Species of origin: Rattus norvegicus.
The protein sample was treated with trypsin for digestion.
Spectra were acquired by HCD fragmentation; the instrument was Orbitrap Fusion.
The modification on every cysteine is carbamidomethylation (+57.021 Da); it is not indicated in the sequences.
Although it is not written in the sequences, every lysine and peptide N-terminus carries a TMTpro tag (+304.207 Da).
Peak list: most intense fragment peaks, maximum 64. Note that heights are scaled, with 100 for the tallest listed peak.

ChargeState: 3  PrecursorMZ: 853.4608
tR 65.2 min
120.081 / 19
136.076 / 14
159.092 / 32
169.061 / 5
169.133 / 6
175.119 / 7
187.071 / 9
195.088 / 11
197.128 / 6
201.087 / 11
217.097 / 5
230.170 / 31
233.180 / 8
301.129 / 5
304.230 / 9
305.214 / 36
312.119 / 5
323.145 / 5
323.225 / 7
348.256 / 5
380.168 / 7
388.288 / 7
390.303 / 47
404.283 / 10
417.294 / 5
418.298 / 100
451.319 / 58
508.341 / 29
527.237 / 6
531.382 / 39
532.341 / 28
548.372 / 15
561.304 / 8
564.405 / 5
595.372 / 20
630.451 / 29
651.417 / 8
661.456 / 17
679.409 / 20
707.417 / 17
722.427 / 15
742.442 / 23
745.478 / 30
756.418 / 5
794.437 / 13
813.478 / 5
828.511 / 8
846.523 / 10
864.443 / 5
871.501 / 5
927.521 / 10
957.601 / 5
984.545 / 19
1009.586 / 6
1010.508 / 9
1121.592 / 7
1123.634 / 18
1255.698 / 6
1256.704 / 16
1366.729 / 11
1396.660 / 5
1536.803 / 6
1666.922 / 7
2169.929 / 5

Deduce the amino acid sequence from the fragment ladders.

The precursor's neutral mass is 2557.361 Da, given m/z 853.4608 and charge 3+.

In the y series, reading runs from the C-terminus and begins at water plus a proton (19.018):
y1 451.319: +432.301 = K(+304.21)
y2 508.341: +57.022 = G
y3 595.372: +87.031 = S
y4 742.442: +147.070 = F
y5 813.478: +71.036 = A
y? 927.521: +114.043 = tentatively N, or G + G
y? 984.545: +57.024 = G
y? 1121.592: +137.047 = H
How far from the last y ion to MH+? 1436.78 = a gap (residues unknown)

The b ions, taken from the N-terminus, build up from a proton (1.007):
b1 418.298: +417.291 = L/I with the terminal +304.21
b2 531.382: +113.084 = L/I
b3 630.451: +99.069 = V
b4 745.478: +115.027 = D
b5 846.523: +101.045 = T
b6 1009.586: +163.063 = Y
b? 1123.634: +114.048 = tentatively N, or G + G
b? 1366.729: +243.095 = a gap consistent with D + Q, or E + N, or G + W

From b 1366.729, y 1121.592 and the neutral mass: 71.05 = A

So far the sequence reads LLVDTY[114.048 Da][243.095 Da]AHG[114.043 Da]AFSGK, with masses in place of the unread parts. L is written for L/I.

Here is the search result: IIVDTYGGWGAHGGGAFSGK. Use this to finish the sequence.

GG weighs 114.043, for the gap of 114.048.
WG weighs 243.101, for the gap of 243.095.
GG weighs 114.043, for the gap of 114.043.
The peptide's calculated mass is 2557.357 Da.

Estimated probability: 0.99
Ions assigned: imm(F) at 120.081, imm(Y) at 136.076, imm(W) at 159.092, internal-HG at 195.088, internal-GGW at 301.129, tag ion at 305.214, internal-GAHG at 323.145, a1 at 390.303, b1 at 418.298, y1 at 451.319, y2 at 508.341, b2 at 531.382, y9 2+ at 561.304, y3 at 595.372, b3 at 630.451, y4 at 742.442, b4 at 745.478, y5 at 813.478, b5-H2O at 828.511, b5 at 846.523, b15-H2O 2+ at 864.443, y7 at 927.521, y8 at 984.545, b6 at 1009.586, y9 at 1121.592, b8 at 1123.634, b10 at 1366.729